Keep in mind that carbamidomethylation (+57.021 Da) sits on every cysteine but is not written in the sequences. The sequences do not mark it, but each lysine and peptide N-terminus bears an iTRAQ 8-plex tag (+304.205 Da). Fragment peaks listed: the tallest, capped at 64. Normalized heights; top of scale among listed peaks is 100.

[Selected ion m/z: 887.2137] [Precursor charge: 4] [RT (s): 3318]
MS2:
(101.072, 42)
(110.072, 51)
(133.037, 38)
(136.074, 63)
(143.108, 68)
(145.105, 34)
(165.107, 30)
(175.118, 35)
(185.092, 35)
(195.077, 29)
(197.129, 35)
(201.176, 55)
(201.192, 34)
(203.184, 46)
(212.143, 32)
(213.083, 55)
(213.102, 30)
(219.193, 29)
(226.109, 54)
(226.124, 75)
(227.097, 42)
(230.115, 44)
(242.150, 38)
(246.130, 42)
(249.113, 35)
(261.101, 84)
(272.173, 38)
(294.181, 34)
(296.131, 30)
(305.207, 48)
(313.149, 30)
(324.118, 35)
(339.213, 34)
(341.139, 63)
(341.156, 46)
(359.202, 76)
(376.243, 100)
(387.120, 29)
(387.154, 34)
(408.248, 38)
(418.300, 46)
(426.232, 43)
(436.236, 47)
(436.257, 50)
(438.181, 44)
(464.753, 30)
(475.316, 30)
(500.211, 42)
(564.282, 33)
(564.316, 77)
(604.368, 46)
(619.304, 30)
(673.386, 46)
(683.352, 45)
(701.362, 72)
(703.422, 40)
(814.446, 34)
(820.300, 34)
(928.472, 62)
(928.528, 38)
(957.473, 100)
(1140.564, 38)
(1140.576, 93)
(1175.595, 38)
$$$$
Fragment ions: Q immonium = 101.072, H immonium = 110.072, y1 = 175.118, y2 = 272.173, y3 = 359.202, b1 = 436.257, b5++ = 464.753, b2 = 564.316, a3 = 673.386, b9++ = 683.352, b3 = 701.362, b4 = 814.446, y8 = 957.473, b7 = 1140.576
Peptide matches:
  MQHLNPDPQLIPDQITTDINPECLVSPR (good)
Theoretical neutral mass: 3544.7961 Da; Explained intensity: 27%; Source protein: FERM domain containing kindlin 2 (Fermt2, A0A8I6G699); Taxon: Rattus norvegicus; Order not shown by the fragments: P6-D7, P8-Q9, L10-N20, P21-V25

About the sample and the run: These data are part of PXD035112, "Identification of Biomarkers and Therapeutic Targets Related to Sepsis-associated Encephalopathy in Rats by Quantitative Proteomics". organism=Rattus norvegicus. Recorded for this sample: strain: Sprague-Dawley; material: whole brain tissue; time: 24 h after surgery; mixed groups: cecal ligation and puncture sepsis and sham surgery. enzyme=trypsin. Tandem mass spectra were obtained on TripleTOF 5600.